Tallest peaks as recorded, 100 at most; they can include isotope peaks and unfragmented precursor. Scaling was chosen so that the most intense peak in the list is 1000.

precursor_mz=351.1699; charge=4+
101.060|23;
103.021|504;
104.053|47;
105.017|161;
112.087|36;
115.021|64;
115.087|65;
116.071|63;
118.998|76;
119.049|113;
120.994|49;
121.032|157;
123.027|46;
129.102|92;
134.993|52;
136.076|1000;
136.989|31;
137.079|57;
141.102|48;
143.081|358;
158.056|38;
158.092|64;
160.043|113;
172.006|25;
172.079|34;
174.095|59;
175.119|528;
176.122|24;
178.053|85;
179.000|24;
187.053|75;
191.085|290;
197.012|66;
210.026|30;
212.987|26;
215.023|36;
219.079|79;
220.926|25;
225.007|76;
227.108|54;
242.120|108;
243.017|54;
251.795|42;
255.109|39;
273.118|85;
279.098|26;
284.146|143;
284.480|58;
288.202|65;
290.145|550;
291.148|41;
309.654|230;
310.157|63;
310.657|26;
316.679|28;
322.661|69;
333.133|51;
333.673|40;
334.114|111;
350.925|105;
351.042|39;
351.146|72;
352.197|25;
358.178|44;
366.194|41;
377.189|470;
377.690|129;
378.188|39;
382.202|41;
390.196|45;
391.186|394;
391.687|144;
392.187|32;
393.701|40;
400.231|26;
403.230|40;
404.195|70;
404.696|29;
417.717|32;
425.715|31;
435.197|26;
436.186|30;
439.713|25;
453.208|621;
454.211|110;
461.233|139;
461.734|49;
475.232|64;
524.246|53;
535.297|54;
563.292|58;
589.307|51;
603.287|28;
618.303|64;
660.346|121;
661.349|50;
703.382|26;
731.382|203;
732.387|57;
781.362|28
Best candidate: SMKDRYPAYDR
Posterior probability: 99%
Also possible: nothing close
Modified residues: none
Theoretical neutral mass: 1400.6507 Da
Intensity explained: 47%
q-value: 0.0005
Annotated peaks:
| m/z | ion |
|---|---|
| 104.053 | Imm-M |
| 112.087 | Imm-R-NH3 |
| 136.076 | Imm-Y |
| 137.079 | Imm-Y 13C |
| 158.092 | y1-NH3 |
| 175.119 | y1 |
| 176.122 | y1 13C |
| 191.085 | a2 |
| 219.079 | b2 |
| 227.108 | y3++ |
| 273.118 | y2-NH3 |
| 279.098 | YD internal |
| 290.145 | y2 |
| 291.148 | y2 13C |
| 309.654 | b5++ |
| 310.157 | b5++ 13C |
| 310.657 | b5++ 13C2 |
| 391.186 | b6++ |
| 391.687 | b6++ 13C |
| 392.187 | b6++ 13C2 |
| 400.231 | KDR internal |
| 435.197 | y3-H2O |
| 436.186 | y3-NH3 |
| 439.713 | b7++ |
| 453.208 | y3 |
| 454.211 | y3 13C |
| 475.232 | b8++ |
| 524.246 | y4 |
| 563.292 | KDRY internal |
| 603.287 | y5-H2O |
| 618.303 | b5 |
| 781.362 | b6 |

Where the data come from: Enzymatic digestion was performed using trypsin. Acquisition instrument: Q Exactive.